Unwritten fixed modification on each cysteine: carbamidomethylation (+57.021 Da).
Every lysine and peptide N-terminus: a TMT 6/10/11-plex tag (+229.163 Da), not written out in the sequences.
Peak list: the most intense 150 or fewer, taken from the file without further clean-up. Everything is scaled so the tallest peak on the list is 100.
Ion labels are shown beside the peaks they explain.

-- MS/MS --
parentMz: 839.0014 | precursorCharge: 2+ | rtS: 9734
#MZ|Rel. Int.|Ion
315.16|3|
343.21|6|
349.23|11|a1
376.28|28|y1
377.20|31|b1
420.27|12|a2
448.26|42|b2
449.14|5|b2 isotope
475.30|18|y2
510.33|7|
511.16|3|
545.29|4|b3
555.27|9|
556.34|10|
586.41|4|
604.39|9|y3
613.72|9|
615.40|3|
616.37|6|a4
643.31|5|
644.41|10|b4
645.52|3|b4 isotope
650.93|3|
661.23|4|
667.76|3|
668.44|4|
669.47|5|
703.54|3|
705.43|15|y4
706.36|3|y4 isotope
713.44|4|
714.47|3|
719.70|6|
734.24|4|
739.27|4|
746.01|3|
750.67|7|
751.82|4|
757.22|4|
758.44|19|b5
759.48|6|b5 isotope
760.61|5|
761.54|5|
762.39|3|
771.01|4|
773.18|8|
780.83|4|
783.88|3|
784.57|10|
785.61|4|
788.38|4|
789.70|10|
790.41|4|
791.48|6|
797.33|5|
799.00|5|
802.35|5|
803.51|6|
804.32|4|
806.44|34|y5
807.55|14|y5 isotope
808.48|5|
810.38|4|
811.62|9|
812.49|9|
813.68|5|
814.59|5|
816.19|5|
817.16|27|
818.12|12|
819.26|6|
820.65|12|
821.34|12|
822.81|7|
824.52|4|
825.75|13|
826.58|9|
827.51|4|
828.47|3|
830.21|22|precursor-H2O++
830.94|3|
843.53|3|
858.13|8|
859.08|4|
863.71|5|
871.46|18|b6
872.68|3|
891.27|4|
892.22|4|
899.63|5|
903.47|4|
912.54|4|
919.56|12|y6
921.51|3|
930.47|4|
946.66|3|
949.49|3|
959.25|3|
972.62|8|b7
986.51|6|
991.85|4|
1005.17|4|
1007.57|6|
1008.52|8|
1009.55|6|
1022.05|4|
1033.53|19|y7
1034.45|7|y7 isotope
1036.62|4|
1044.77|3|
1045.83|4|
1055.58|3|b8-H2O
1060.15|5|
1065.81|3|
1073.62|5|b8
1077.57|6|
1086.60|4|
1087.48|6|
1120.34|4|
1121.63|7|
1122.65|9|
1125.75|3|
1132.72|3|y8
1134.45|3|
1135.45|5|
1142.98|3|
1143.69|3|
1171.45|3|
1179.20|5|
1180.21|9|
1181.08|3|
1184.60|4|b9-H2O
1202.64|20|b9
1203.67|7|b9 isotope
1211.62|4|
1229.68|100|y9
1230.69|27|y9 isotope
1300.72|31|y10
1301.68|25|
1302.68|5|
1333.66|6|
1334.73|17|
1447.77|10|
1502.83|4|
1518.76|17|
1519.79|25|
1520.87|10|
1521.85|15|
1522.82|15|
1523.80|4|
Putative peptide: FAPVNITTEVK [0.99]
Mods: only the fixed ones
Error: -1.9 ppm
Intensity explained: 43%
Cleavages seen: 10 of 10
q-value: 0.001
Protein match: Elongation factor 1-alpha 2 (Eef1a2, P62631)
Observed mass: 1675.988 Da
Specificity: one end was not made by the enzyme
Residues whose order the peaks leave open: none

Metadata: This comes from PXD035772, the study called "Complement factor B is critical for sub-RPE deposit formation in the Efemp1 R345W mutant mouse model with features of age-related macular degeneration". Organism(s): Mus musculus. Digestion enzyme: trypsin. The measurements used Orbitrap Fusion Lumos as the mass spectrometer and CID for fragmentation. Expect fragment mass errors of up to 0.5 m/z.